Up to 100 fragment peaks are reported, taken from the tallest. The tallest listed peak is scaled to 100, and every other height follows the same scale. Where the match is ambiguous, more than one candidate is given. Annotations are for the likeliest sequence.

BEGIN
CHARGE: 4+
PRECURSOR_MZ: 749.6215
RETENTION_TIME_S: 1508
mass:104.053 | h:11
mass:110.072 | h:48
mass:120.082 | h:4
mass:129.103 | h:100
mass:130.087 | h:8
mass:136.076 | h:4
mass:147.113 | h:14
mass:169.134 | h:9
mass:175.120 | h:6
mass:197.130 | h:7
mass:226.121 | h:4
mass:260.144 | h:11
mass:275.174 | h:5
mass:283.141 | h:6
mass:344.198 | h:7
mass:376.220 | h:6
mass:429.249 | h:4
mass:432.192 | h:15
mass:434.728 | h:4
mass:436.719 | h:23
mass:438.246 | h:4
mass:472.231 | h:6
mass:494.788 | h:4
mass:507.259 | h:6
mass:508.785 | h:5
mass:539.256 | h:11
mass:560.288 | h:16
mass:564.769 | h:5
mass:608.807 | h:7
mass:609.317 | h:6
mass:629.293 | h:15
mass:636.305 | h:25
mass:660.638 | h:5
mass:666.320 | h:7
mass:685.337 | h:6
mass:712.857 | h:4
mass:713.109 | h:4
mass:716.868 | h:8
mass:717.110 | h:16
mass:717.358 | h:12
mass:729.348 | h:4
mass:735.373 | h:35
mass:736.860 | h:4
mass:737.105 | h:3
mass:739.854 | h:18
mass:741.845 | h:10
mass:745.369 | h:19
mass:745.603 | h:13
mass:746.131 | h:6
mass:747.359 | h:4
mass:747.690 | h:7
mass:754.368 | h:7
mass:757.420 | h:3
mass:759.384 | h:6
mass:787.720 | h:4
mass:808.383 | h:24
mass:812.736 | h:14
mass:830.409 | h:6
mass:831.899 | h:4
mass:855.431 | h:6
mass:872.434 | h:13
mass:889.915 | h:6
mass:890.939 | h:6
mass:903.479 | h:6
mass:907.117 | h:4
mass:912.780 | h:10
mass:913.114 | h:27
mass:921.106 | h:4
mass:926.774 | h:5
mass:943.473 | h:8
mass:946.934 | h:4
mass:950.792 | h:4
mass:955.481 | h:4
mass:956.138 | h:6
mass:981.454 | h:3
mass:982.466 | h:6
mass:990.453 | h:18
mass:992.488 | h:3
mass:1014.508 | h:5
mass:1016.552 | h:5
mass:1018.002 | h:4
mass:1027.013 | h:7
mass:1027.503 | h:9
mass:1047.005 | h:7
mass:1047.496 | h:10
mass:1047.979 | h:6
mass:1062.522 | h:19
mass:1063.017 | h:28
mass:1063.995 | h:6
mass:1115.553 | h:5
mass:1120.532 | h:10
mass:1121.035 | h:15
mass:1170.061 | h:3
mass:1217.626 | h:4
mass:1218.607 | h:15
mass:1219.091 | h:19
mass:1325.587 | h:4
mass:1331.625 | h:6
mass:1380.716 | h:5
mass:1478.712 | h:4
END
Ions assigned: y1 +K at 147.113, y3 +GA at 275.174, y4 +T at 376.220, y5 +M at 507.259, y6 +E at 636.305, y7 +V at 735.373, y8 +H at 872.434, y8++ at 436.719, y9 +A at 943.473, y9++ at 472.231, y10 +A at 1014.508, y11 +T at 1115.553, y12++ +T at 608.807, y13 +D at 1331.625, y13++ at 666.320, y14 +F at 1478.712, y14++ at 739.854, y15++ +H at 808.383, y15+++ at 539.256, y16++ +Y at 889.915, y17++ +N at 946.934, y18++ +S at 990.453, y18+++ at 660.638, y19++ +I at 1047.005, y20++ +F at 1120.532, y20+++ at 747.359, y21++ +V at 1170.061, y22++ +P at 1218.607, y22+++ at 812.736, y23+++ +K at 855.431, y25+++ +GD at 912.780, y26+++ +K at 955.481, b2 +MK at 260.144, b4 +GD at 432.192, b5 +K at 560.288, b8 +PVF at 903.479, b9 +I at 1016.552, b9++ at 508.785, b11 +SN at 1217.626, b11++ at 609.317, b12 +Y at 1380.716, b13++ +H at 759.384, b18++ at 1027.013, b19++ +A at 1062.522, b20+++ +H at 754.368, b22+++ +VE at 830.409, b25+++ +MTG at 926.774, y1-H2O at 129.103, y1-NH3 at 130.087, y7-H2O at 717.358, y18-H2O++ at 981.454, b17-H2O++ at 982.466, b18-H2O++ at 1018.002, precursor-NH3++++ at 745.369, int. PV-CO at 169.134, int. PV at 197.130, int. PVF at 344.198, int. KGDK at 429.249, immonium M at 104.053, immonium H at 110.072, immonium F at 120.082, immonium Y at 136.076, y20+++ iso1 at 747.690, y25+++ iso1 at 913.114, b19++ iso1 at 1063.017, y20++ iso1 at 1121.035
Best hit: MKGDKPVFISNYHFDTTAAHVEMTGAK
Estimated probability: 99%
Modifications: none
Mass error: +6.7 ppm
Matched intensity: 78%
From protein: Tryptophanase (tnaA, Q729Z3)
Protein's organism: Nitratidesulfovibrio vulgaris
Neutral mass: 2994.457 Da

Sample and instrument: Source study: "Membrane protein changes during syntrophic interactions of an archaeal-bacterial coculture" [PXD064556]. The study's record names Nitratidesulfovibrio vulgaris str. Hildenborough and Methanococcus maripaludis S2. Conditions of this sample: material: whole cells; medium: CCMA medium, anaerobic, 37 °C; time: stationary phase. Enzyme: trypsin. Acquired on Orbitrap Exploris 480 with HCD.